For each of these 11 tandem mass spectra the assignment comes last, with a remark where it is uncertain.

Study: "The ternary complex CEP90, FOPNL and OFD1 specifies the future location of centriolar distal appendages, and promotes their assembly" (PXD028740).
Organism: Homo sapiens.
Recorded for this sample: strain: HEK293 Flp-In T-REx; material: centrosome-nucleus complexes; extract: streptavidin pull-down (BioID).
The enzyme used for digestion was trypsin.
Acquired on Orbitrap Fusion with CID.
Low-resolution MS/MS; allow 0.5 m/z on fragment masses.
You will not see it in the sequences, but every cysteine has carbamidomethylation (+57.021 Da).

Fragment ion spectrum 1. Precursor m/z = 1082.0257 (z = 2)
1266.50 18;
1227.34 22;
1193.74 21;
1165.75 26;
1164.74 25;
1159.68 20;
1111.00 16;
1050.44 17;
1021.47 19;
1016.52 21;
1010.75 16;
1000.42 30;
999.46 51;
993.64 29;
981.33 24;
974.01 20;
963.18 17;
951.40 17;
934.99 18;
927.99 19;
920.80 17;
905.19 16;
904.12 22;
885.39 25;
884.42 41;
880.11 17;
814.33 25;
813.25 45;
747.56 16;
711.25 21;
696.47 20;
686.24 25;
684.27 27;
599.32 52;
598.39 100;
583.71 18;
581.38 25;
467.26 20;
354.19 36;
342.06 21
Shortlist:
#1 DPEAGDVEADPGLADLPQQLL [probable]
Order taken from the database: D1-E3, A4-V7, P11-G12, A14-D15, P17-L21
Peak identities:
598.39  y5
711.25  y6 +L
1010.75  y9 +LAD
1164.74  y11 +PG
342.06  b3 +DPE
684.27  b7
813.25  b8 +E
884.42  b9 +A
999.46  b10 +D
1266.50  b13 +PGL
581.38  y5-NH3
993.64  y9-NH3
981.33  b10-H2O
599.32  y5+i
814.33  b8+i
885.39  b9+i
1000.42  b10+i

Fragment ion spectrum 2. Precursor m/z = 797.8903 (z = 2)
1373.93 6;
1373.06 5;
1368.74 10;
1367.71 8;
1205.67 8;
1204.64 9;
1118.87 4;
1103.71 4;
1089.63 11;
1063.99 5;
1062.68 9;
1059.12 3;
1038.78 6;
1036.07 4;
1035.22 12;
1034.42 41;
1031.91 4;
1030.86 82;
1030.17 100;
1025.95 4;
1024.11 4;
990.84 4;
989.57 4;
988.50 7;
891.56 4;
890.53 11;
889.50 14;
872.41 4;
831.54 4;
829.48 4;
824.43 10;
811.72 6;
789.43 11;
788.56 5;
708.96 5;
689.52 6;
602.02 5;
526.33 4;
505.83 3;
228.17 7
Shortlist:
#1 LNYDTVTFDGLHIS [probable]
Order taken from the database: L1-N2, F8-D9, G10-S14
Peak identities:
526.33  y5
788.56  y7 +FD
889.50  y8 +T
988.50  y9 +V
1089.63  y10 +T
1204.64  y11 +D
1367.71  y12 +Y
228.17  b2 +LN
989.57  y9+i
1205.67  y11+i

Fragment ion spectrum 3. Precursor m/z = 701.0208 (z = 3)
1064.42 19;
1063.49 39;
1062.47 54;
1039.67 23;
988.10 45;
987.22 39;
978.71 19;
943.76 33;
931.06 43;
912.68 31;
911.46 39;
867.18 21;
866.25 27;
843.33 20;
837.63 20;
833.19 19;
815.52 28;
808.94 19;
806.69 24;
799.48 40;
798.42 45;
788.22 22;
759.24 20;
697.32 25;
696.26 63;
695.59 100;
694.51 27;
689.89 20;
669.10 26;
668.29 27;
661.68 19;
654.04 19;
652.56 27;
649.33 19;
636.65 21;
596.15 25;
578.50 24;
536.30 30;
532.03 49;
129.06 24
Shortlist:
#1 KLETNPDIKPSNVEPM(diox)EK [outside chance]
Peak identities:
536.30  y4
1062.47  y9
532.03  y9^2
596.15  y10^2 +K
815.52  y14^2
866.25  y15^2 +T
987.22  y17^2 +LE
798.42  b7
911.46  b8 +I
1039.67  b9 +K
129.06  y1-H2O
652.56  y11^2 or b17^3
1063.49  y9+i

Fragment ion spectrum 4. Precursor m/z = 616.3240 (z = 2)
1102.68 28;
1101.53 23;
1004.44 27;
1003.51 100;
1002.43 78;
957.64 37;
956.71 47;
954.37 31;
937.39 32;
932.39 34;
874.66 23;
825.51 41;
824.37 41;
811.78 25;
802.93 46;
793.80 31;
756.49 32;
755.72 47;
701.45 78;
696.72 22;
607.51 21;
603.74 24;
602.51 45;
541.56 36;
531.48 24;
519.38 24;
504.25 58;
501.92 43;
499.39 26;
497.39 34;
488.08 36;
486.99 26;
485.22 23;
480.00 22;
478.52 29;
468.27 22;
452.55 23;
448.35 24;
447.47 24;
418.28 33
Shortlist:
#1 TDSNIVAIWGR [uncertain]
Peak identities:
531.48  y4
602.51  y5 +A
701.45  y6 +V
499.39  y9-H2O^2
418.28  y3 or b4
607.51  p-H2O^2

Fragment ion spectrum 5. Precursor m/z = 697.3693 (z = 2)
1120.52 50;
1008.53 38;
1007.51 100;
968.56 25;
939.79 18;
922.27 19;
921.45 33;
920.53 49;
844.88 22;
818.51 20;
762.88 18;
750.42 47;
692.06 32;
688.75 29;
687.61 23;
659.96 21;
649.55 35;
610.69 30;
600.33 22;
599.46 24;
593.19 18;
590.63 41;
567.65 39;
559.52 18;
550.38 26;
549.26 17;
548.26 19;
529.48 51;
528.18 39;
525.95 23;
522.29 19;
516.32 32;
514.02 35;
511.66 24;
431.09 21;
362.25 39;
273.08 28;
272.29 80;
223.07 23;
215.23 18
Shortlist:
#1 SSVLSGISLYDPR [secure]
Order taken from the database: G6-I7, S8-L9, Y10-D11, P12-R13
Peak identities:
272.29  y2 +PR
550.38  y4 +YD
750.42  y6 +SL
920.53  y8 +GI
1007.51  y9 +S
1120.52  y10 +L
610.69  y11^2 +V
921.45  y8+i
1008.53  y9+i

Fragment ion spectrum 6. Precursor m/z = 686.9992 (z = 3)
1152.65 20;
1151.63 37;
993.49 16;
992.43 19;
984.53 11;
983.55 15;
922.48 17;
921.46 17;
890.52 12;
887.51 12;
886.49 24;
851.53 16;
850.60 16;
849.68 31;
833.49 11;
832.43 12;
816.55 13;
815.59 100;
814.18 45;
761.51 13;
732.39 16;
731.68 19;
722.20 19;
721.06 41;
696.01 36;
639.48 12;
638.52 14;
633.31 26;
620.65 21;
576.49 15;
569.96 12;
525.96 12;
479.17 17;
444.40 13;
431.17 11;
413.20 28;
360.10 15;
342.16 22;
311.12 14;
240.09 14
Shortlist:
#1 TQSSASLAASYAAQQHPQAAA [probable]
Order taken from the database: T1-Y11, A13-P17, Q18-A21
Peak identities:
360.10  y4
921.46  y9
992.43  y10 +A
569.96  b12^2
342.16  y4-H2O
832.43  y8-H2O

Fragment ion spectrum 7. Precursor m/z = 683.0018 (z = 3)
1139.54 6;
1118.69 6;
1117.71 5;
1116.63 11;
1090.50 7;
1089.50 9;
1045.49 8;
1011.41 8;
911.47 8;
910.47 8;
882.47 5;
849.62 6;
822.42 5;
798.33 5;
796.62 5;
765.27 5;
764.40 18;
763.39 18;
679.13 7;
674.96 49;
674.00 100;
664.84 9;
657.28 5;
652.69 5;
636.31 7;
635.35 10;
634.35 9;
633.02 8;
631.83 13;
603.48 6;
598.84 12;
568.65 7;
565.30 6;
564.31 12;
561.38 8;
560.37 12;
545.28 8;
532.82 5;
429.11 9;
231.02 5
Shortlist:
#1 KVISAVAEIFSGNM(ox)QNDAH [outside chance]
Peak identities:
568.65  y10^2
910.47  y17^2
798.33  b8
796.62  b15^2
564.31  b11-H2O^2

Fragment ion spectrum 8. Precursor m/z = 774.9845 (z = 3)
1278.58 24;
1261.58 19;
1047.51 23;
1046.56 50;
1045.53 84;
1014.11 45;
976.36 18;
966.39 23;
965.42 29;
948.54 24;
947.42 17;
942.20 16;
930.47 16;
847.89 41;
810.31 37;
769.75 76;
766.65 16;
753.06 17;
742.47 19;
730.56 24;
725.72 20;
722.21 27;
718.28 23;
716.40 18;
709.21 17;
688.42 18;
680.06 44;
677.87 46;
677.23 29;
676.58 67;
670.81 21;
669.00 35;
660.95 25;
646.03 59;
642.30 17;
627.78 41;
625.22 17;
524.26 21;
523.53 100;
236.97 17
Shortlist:
#1 TYGSDYYDPSEPTEEEEPSK [probable]
Order taken from the database: T1-D5, Y6-D8, S10-E11, T13-E14, E15-K20
Peak identities:
718.28  y6
948.54  y8 +TE
1045.53  y9 +P
523.53  y9^2
1261.58  y11 +SE
680.06  y12^2 +P
524.26  b5
965.42  b8 +YYD
1278.58  b11 +PSE
688.42  b12^2 +P
930.47  y8-H2O
670.81  y12-H2O^2
947.42  b8-H2O
1046.56  y9+i

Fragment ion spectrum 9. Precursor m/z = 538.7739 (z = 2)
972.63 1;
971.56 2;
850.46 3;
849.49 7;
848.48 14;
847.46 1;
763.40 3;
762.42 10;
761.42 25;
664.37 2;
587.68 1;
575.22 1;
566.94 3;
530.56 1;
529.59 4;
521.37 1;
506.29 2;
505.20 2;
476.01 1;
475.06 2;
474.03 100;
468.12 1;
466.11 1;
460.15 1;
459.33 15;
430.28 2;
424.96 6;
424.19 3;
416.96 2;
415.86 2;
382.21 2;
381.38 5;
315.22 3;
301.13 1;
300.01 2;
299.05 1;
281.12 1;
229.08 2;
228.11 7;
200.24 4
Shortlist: none found

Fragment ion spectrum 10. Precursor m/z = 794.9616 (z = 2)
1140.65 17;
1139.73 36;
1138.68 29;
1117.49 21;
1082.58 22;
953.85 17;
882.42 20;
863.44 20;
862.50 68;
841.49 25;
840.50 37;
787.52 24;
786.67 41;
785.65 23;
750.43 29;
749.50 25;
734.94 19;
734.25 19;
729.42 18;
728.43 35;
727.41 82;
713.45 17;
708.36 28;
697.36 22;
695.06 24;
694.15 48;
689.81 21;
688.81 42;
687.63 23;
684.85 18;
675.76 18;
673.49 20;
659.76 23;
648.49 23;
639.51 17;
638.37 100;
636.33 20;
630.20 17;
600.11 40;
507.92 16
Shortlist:
#1 SLLHGQLIPTTGPVR [secure]
Order taken from the database: S1-L3, G5-Q6, P9-R15
Peak identities:
727.41  y7
840.50  y8 +I
1138.68  y11 +GQL
638.37  y12^2 +H
636.33  b6
749.50  b7 +L
862.50  b8 +I
728.43  y7+i
841.49  y8+i
863.44  b8+i

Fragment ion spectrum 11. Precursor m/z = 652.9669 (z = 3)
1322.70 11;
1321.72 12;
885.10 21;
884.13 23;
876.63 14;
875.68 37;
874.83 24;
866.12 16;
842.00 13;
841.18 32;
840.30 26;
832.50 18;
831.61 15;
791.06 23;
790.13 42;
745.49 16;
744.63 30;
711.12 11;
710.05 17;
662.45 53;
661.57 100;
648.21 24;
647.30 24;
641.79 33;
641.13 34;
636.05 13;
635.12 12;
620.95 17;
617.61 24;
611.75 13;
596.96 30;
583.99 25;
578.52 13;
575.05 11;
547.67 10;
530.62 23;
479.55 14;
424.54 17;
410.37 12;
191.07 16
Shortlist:
#1 HIKEEPLSEEEPCTSTA [probable]
Order taken from the database: H1-L7, S8-E10, T16-A17
Peak identities:
191.07  y2 +TA
636.05  y6
424.54  b7^2
596.96  b10^2 +SEE
1321.72  b11 +E
661.57  b11^2
710.05  b12^2 +P
790.13  b13^2 +C
840.30  b14^2 +T
884.13  b15^2 +S
831.61  b14-H2O^2
874.83  b15-H2O^2
647.30  p-H2O^3
1322.70  b11+i